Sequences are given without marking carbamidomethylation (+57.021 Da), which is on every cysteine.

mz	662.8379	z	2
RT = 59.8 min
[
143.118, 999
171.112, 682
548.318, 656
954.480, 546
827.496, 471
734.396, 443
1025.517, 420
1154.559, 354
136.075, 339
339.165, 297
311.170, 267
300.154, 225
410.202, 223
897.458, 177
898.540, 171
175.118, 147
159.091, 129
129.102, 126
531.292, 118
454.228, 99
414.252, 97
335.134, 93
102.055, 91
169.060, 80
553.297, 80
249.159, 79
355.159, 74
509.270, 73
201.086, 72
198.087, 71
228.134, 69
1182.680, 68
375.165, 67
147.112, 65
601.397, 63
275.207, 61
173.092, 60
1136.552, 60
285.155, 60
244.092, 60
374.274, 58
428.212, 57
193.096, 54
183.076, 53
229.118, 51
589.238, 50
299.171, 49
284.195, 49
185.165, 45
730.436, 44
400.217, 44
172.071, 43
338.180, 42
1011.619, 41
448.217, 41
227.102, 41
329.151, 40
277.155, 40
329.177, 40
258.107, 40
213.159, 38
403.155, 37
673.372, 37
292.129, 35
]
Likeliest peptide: AVEAGYWPLYR
Probability correct: 0.99
Close rivals: none
Modifications: none; Calculated monoisotopic mass: 1323.6612 Da; Precursor mass error: +0.1 ppm; Explained intensity: 66%; Backbone bonds with an ion: 8 of 10; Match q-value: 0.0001; Stretches of unproven order: A1-V2, P8-L9
Fragment matches: Imm-E 102.055; Imm-Y 136.075; a2 143.118; Imm-W 159.091; b2 171.112; int. EA-CO 173.092; y1 175.118; int. EA-H2O 183.076; int. EA 201.086; int. VE 229.118; int. LY-CO 249.159; int. EAG 258.107; int. LY 277.155; int. AGY 292.129; b3 300.154; y2 338.180; a5 400.217; b5-H2O 410.202; b5 428.212; y4-NH3 531.292; y4 548.318; y5 734.396; y6 897.458; y7 954.480; y8 1025.517; y9-H2O 1136.552; y9 1154.559

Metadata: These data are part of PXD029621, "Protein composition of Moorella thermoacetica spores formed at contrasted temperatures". Origin (species): Moorella thermoacetica ATCC 39073. Proteolytic enzyme: trypsin. The mass spectrometer used was Exactive Plus, with HCD as the fragmentation method.